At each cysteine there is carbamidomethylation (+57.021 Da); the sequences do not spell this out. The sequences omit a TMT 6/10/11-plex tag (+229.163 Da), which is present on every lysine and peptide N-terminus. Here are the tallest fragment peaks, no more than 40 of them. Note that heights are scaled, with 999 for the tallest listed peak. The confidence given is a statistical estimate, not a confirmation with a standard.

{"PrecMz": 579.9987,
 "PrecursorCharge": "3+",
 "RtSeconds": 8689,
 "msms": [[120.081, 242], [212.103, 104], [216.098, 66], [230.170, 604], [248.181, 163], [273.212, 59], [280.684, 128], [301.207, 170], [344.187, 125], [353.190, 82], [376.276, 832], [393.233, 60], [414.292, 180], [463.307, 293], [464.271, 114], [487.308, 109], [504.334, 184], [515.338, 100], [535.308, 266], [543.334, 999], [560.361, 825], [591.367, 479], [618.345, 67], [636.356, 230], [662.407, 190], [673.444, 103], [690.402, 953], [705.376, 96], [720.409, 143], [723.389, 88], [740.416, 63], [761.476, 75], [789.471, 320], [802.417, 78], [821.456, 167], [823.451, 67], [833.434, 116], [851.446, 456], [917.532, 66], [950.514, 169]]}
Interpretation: ALEFVQTESQK (99%)
Mods: only the fixed ones | Calculated mass: 1736.9714 Da | Mass error: +1.6 ppm | Intensity explained: 62% | Bond coverage: 10 of 10 | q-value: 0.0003 | Source protein: Golgin subfamily B member 1 (GOLGB1, Q14789) | Location: 2044-2054 | Species: Homo sapiens | Order not shown by the fragments: none
Peaks accounted for: 120.081 = immonium F; 216.098 = internal SQ; 230.170 = cleaved tag; 273.212 = a1; 301.207 = b1; 376.276 = y1; 414.292 = b2; 487.308 = y2-NH3; 504.334 = y2; 515.338 = a3; 543.334 = b3; 591.367 = y3; 662.407 = a4; 690.402 = b4; 720.409 = y4; 761.476 = a5; 789.471 = b5; 821.456 = y5; 917.532 = b6

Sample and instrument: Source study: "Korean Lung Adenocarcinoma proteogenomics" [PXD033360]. This sample is of Homo sapiens origin. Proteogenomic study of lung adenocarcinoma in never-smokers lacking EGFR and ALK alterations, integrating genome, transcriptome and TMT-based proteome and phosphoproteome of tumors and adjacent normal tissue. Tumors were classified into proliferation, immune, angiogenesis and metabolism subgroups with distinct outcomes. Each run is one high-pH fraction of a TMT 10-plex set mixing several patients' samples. Sample details: material: lung tissue; clinical group: never-smoker lung adenocarcinoma without EGFR or ALK alteration; extract: tryptic peptides, high-pH reversed-phase fraction, global proteome; fraction: 19. Protease: trypsin. How were the spectra acquired? On Q Exactive, using HCD.